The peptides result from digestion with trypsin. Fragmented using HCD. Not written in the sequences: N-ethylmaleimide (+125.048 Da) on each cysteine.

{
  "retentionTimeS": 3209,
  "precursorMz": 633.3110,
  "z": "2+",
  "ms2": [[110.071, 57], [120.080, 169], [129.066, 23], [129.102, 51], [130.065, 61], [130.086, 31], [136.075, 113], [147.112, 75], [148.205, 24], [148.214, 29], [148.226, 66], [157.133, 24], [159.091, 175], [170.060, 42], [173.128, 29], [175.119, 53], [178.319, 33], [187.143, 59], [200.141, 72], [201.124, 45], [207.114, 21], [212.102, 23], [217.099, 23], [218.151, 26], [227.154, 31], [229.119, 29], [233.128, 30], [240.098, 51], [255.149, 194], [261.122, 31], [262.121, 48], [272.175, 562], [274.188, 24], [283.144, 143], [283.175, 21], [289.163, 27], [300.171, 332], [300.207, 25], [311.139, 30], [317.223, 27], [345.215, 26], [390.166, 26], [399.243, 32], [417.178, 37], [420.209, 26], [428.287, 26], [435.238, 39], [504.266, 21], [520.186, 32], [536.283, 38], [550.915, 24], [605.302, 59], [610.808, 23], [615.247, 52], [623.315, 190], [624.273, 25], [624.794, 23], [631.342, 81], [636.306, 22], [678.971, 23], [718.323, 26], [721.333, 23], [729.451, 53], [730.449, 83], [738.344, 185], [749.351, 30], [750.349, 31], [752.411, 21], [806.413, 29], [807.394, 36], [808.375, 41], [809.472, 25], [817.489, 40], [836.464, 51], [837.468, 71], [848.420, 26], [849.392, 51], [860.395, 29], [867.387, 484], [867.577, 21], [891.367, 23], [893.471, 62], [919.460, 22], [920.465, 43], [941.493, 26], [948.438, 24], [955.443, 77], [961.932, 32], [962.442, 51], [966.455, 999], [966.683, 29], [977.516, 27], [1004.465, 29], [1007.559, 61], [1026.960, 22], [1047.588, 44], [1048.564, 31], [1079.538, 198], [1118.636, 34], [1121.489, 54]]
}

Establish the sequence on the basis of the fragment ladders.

The precursor ion (m/z 633.3110, charge 2+) has a neutral mass of 1264.607 Da.

y ladder from the C-terminus, baseline water + proton = 19.018:
y1 175.119: +156.101 = R
y2 272.175: +97.056 = P
y3 435.238: +163.063 = Y
y4 536.283: +101.045 = T
y5 623.315: +87.032 = S
y6 738.344: +115.029 = D
y7 867.387: +129.043 = E
y8 966.455: +99.068 = V
y9 1079.538: +113.083 = L/I
Intact peptide (MH+) less the final y ion: 186.08 = W

b series, read from the N-terminus, beginning at a proton (1.007):
b2 300.171: +299.164 = perhaps L/I + W (order unknown)
b3 399.243: +99.072 = V

The peptide assignment is WLVEDSTYPR, for which the calculated mass is 1264.609 Da. Telling L from I takes more than these masses.

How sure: 0.99
Peak assignments: y8 (966.455), y2 (272.175), y7 (867.387), b2 (300.171), y9 (1079.538), y2-NH3 (255.149), y5 (623.315), y6 (738.344), immonium W (159.091), immonium Y (136.075), y5-H2O (605.302), y1 (175.119), int. VE-CO (201.124), y3 (435.238), y4 (536.283), b3 (399.243), int. YP (261.122), int. YP-CO (233.128), int. VE (229.119), y8-H2O (948.438), precursor-NH3^2 (624.794)